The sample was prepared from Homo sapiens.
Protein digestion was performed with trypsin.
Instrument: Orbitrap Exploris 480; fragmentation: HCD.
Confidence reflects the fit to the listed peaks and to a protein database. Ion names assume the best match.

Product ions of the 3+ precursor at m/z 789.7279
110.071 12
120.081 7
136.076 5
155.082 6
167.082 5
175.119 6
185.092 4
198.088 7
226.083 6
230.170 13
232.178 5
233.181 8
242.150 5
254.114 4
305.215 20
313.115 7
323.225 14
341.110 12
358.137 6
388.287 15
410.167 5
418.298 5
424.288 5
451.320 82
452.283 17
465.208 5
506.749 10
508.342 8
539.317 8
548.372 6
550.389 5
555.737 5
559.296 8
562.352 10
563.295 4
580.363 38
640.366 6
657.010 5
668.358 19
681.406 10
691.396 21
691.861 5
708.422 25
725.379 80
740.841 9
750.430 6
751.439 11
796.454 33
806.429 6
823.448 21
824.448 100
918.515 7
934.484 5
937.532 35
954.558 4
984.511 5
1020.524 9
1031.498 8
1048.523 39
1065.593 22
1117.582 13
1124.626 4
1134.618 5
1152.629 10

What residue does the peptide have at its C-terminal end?
Residue: lysine (K).

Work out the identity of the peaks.
451.32 [y1], 580.36 [y2], 708.42 [y3], 823.45 [y4], 452.28 [b1], 539.32 [b2], 668.36 [b3], 725.38 [b4], 824.45 [b5], 937.53 [b6], 1065.59 [b7], 1152.63 [b8], 562.35 [y2-H2O], 691.40 [y3-NH3], 934.48 [y5-NH3], 1020.52 [y6-H3PO4], 1117.58 [y7-H3PO4], 559.30 [y7-H3PO4++], 1134.62 [b8-H2O], 424.29 [a1], 640.37 [a3], 796.45 [a5], 1124.63 [a8], 167.08 [internal-SP-H2O], 185.09 [internal-SP], 242.15 [internal-LQ], 120.08 [imm F], 305.22 [tag ion]

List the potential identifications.
(tmtpro)-FSEGVLQSPS(ph)QDQEK(tmtpro) - almost certain

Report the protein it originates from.
182 kDa tankyrase-1-binding protein (TNKS1BP1, Q9C0C2), residues 428 to 442.

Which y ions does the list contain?
y1, y2, y3 and y4.

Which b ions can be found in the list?
b1, b2, b3, b4, b5, b6, b7 and b8.